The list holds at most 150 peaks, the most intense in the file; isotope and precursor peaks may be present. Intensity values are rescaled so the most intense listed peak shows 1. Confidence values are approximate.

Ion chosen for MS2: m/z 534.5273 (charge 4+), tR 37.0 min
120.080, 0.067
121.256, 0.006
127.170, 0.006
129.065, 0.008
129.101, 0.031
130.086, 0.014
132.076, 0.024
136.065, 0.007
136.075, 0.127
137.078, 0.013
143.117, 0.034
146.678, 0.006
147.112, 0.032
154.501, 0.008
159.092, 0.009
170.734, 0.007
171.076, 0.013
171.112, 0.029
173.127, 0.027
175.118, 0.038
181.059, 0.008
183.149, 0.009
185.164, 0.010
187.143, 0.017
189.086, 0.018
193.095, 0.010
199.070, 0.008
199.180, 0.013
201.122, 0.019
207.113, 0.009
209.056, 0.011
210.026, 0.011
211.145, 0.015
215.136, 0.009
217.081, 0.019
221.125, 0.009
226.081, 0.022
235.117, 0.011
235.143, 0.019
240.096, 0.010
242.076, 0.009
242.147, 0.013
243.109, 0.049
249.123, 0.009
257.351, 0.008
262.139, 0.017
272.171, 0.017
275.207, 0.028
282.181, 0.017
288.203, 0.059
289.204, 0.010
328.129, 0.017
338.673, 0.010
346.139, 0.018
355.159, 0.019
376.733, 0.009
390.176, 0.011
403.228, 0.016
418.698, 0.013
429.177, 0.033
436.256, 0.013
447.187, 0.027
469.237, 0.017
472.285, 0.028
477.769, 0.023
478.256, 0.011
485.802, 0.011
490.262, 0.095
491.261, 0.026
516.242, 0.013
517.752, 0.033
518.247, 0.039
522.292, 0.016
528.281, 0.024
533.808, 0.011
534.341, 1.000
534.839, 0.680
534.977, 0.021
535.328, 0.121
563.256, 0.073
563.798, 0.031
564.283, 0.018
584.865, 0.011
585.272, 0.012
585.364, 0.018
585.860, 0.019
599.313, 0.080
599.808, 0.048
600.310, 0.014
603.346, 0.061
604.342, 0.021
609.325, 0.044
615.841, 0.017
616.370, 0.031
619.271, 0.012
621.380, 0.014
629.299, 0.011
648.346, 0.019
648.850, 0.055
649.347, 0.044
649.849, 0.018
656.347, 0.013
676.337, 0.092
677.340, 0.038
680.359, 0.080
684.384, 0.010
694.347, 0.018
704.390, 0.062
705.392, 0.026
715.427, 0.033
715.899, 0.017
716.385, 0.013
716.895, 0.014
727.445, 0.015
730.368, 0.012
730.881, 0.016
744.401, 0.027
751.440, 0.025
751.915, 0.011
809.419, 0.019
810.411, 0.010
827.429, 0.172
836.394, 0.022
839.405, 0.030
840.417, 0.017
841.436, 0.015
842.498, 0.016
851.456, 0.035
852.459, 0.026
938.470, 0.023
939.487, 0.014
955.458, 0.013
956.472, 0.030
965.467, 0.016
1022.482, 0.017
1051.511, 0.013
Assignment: HPDVNIYVAAVDSHLNDKK (98%)
PTMs: none | Calculated mass: 2134.0807 Da | Precursor error: -0.3 ppm | Matched intensity: 20% | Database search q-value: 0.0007
Labelled peaks: y1-H2O at 129.101, y1-NH3 at 130.086, imm Y at 136.075, imm Y isotope at 137.078, y1 at 147.112, b2 at 235.117, int. VAA at 242.147, y2 at 275.207, b6^2 at 338.673, int. VNIY at 490.262, int. VNIY isotope at 491.261, y9^2 at 528.281, b5 at 563.256, y10^2 at 563.798, y11^2 at 599.313, a6 at 648.346, y12^2 at 648.850, y12^2 isotope at 649.347, y12^2 2nd isotope at 649.849, b6 at 676.337, b6 isotope at 677.340, y13^2 at 730.368, b7 at 839.405, y7 at 841.436, b8 at 938.470, y8 at 956.472

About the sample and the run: Protein cleavage by trypsin. Tandem mass spectra were obtained on LTQ Orbitrap Elite by means of HCD fragmentation.